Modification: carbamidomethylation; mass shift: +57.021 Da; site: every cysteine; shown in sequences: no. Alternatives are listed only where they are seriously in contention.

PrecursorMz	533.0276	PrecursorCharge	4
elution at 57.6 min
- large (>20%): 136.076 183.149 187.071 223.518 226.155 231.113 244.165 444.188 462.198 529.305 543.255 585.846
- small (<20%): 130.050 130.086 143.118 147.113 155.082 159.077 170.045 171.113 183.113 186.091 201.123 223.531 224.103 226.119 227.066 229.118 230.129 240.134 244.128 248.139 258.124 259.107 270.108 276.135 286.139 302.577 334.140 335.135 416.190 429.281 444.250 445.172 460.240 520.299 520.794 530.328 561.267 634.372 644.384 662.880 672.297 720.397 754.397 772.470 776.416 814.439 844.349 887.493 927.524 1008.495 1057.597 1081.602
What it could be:
#1 QFGEVEDGPLGLDKNTGKPK - confident
Modifications: none; Elemental formula: C93H149N25O32; Precursor error: +0.6 ppm; Explained intensity: 70%; Cleavages seen: 14 of 19; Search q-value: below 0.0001; Measured neutral mass: 2128.081 Da; Residues whose order the peaks leave open: Q1-F2, G3-E4, G11-L12, K14-N15, G17-K18
Assignments:
m/z 147.113: y1
m/z 244.165: y2
m/z 429.281: y4
m/z 530.328: y5
m/z 772.470: y7
m/z 887.493: y8
m/z 444.250: y8(2+)
m/z 1057.597: y10
m/z 529.305: y10(2+)
m/z 585.846: y11(2+)
m/z 634.372: y12(2+)
m/z 662.880: y13(2+)
m/z 720.397: y14(2+)
m/z 276.135: b2
m/z 462.198: b4
m/z 561.267: b5
m/z 130.086: y1-NH3
m/z 226.155: y2-H2O
m/z 520.299: y10-H2O(2+)
m/z 520.794: y10-NH3(2+)
m/z 258.124: b2-H2O
m/z 259.107: b2-NH3
m/z 444.188: b4-H2O
m/z 445.172: b4-NH3
m/z 543.255: b5-H2O
m/z 672.297: b6-H2O
m/z 844.349: b8-H2O
m/z 248.139: a2
m/z 143.118: int. LG-CO
m/z 155.082: int. GP
m/z 159.077: int. TG
m/z 171.113: int. LG
m/z 187.071: int. GE
m/z 201.123: int. EV-CO
m/z 229.118: int. EV
m/z 244.128: int. DK
m/z 270.108: int. DGP
m/z 286.139: int. GEV
m/z 334.140: int. FGE

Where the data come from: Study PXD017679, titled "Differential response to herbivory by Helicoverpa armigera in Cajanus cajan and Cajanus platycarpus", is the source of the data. This one is from Cajanus cajan. Recorded for this sample: material: leaf. The protease here was trypsin. The instrument in this experiment was Q Exactive HF.